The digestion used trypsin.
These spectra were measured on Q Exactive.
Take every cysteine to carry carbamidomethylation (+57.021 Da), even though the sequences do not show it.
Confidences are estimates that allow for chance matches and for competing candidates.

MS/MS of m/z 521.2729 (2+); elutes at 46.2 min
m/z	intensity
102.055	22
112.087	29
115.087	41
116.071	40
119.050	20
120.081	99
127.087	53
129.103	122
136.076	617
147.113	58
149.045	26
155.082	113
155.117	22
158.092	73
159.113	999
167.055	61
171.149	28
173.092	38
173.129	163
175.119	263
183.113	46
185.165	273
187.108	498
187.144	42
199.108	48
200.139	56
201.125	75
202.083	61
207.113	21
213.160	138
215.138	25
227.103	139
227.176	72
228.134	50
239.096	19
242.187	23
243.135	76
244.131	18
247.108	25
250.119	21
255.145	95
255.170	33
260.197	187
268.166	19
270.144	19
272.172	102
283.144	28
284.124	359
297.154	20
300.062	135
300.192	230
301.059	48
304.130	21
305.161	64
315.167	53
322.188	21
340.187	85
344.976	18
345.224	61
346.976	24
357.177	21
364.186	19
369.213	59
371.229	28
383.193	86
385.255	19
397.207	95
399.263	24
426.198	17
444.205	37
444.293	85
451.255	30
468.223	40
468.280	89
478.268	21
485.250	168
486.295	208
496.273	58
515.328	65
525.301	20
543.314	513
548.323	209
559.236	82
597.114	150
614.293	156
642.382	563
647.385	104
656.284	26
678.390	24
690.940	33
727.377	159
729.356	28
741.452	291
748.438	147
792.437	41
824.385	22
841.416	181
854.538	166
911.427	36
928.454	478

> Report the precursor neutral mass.
The expression (m/z − 1.00728) × 2 evaluates to 1040.531 Da.

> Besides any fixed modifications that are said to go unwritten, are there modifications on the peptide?
No.

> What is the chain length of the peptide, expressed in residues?
Peptide length = 8 residues.

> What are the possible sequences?
#1 ISNLEYFR (99%)

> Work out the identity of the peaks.
y1 = 175.12, y2 = 322.19, y3 = 485.25, y4 = 614.29, y5 = 727.38, y6 = 841.42, y7 = 928.45, b2 = 201.13, b3 = 315.17, y1-NH3 = 158.09, y2-NH3 = 305.16, y3-NH3 = 468.22, y7-NH3 = 911.43, b2-H2O = 183.11, b3-H2O = 297.15, a2 = 173.13, NLE internal = 357.18, imm E = 102.06, imm R-NH3 = 112.09, imm F = 120.08, imm Y = 136.08
Likely co-fragmented peptide: SVIVVGPELK (2+, m/z 520.82): y1 = 147.11, b2 = 187.11, y2 = 260.20, b3 = 300.19, b4 = 399.26, y4 = 486.30, y5 = 543.31, y6 = 642.38, y7 = 741.45, y8 = 854.54